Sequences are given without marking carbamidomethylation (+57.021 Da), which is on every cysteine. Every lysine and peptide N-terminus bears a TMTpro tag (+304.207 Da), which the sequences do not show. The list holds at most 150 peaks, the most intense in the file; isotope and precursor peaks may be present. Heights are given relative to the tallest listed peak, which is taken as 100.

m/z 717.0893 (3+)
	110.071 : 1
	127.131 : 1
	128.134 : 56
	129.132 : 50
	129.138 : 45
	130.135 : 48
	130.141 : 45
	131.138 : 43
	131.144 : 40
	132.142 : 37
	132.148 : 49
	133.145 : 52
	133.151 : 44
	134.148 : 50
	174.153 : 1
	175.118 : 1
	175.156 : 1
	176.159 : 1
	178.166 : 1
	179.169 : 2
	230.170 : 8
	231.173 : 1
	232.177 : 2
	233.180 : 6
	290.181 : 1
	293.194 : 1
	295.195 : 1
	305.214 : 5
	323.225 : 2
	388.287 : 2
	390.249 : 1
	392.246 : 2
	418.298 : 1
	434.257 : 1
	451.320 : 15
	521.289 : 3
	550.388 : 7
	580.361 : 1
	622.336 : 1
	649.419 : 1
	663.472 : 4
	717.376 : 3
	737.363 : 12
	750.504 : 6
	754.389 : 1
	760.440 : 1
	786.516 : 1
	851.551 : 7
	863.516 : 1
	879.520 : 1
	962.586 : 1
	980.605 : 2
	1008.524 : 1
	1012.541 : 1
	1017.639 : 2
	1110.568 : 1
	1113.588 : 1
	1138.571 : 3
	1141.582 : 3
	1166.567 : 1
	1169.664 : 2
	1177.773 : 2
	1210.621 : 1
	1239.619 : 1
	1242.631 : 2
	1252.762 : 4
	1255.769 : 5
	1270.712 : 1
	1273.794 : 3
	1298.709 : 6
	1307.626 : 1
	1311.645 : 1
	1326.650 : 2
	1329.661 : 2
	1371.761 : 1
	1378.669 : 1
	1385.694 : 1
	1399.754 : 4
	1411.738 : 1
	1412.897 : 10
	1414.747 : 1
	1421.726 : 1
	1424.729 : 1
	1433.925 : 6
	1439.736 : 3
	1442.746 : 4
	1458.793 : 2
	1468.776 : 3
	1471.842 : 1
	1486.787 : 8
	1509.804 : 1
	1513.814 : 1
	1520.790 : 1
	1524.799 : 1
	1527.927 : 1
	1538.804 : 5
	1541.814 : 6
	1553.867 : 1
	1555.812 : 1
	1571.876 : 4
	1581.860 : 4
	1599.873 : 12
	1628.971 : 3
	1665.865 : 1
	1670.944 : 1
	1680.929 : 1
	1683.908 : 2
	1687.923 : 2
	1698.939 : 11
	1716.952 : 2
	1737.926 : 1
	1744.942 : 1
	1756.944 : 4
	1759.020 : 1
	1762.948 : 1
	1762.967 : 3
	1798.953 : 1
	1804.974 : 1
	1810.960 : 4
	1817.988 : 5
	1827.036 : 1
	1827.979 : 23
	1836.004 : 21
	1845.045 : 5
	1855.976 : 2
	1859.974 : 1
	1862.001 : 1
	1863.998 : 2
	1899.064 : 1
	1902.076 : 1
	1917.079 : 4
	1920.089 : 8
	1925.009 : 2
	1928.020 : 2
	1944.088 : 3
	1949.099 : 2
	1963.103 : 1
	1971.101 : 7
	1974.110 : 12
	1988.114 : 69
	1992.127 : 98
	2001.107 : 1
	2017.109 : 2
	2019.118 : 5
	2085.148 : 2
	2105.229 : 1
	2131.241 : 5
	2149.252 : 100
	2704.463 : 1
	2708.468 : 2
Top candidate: SETDKETSLVK
Conf.: 99%
Mods: only the fixed ones; Formula: C75[13C]21H164N16[15N]6O31; Theoretical neutral mass: 2148.2459 Da; Precursor mass error: +0.1 ppm; Matched intensity: 65%; Backbone bonds with an ion: 10 of 10; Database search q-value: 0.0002; Precursor neutral mass: 2148.246 Da
Assigned peaks: tag reporter at 127.131, tag reporter at 128.134, tag reporter at 129.132, tag reporter at 129.138, tag reporter at 130.135, tag reporter at 130.141, tag reporter at 131.138, tag reporter at 131.144, tag reporter at 132.142, tag reporter at 132.148, tag reporter at 133.145, tag reporter at 133.151, tag reporter at 134.148, cleaved tag at 305.214, b1 at 392.246, y1 at 451.320, b2 at 521.289, y2 at 550.388, b3 at 622.336, y3 at 663.472, b4 at 737.363, y4 at 750.504, y5 at 851.551, y6-H2O at 962.586, b5 at 1169.664, a6 at 1270.712, b6 at 1298.709, a7 at 1371.761, b7 at 1399.754, y7 at 1412.897, a8 at 1458.793, b8-H2O at 1468.776, b8 at 1486.787, y8 at 1527.927, a9 at 1571.876, b9-H2O at 1581.860, b9 at 1599.873, y9 at 1628.971, a10 at 1670.944, b10-H2O at 1680.929, b10 at 1698.939, precursor at 2149.252

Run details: The sample was taken from Rattus norvegicus. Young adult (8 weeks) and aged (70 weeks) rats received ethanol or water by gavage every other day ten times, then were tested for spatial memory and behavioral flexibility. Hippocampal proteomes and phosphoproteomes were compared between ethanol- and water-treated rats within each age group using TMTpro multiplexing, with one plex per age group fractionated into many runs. Sample conditions: material: hippocampus; time: aged (70 weeks old at start); tmt mix: ethanol gavage and water gavage rats; fraction: 24. The peptides come from proteins digested with trypsin. The measurements were made on Q Exactive HF.